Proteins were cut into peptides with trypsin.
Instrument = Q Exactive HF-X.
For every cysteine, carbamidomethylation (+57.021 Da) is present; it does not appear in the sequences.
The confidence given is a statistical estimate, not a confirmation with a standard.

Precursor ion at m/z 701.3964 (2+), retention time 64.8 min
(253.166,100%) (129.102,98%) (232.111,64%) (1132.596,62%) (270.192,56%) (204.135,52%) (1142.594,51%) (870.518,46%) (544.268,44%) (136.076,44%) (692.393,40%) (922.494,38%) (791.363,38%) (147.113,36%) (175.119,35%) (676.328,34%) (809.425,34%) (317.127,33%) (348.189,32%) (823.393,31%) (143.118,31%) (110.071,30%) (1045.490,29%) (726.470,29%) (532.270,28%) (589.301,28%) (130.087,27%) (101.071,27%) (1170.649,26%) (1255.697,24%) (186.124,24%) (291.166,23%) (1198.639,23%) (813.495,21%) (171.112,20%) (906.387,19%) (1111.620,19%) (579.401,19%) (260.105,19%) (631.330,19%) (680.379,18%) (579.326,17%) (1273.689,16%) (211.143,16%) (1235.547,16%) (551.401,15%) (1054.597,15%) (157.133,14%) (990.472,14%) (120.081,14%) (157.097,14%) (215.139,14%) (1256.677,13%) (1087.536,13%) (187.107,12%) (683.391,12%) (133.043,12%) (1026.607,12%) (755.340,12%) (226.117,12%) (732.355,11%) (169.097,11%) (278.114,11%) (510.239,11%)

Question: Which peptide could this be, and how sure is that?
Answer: LRPIVFSGPSGSGK
Confidence: very strong
Could also be: nothing close

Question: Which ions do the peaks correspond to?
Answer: {"253.166": "b2-NH3+", "129.102": "y1-H2O+", "1132.596": "y12+", "270.192": "b2+", "204.135": "y2+", "870.518": "b8+", "692.393": "parent-H2O++", "147.113": "y1+", "676.328": "y8+", "348.189": "y4+", "823.393": "y9+", "726.470": "b6+", "532.270": "y6+", "589.301": "y7+", "130.087": "y1-NH3+", "1255.697": "b13+", "186.124": "y2-H2O+", "291.166": "y3+", "1198.639": "b12+", "813.495": "b7+", "1111.620": "b11+", "579.401": "b5+", "211.143": "int(PI)", "551.401": "a5+", "1054.597": "b10+", "120.081": "imm(F)", "187.107": "y2-NH3+", "1026.607": "a10+"}

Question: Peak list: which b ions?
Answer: b2, b5, b6, b7, b8, b10, b11, b12 and b13.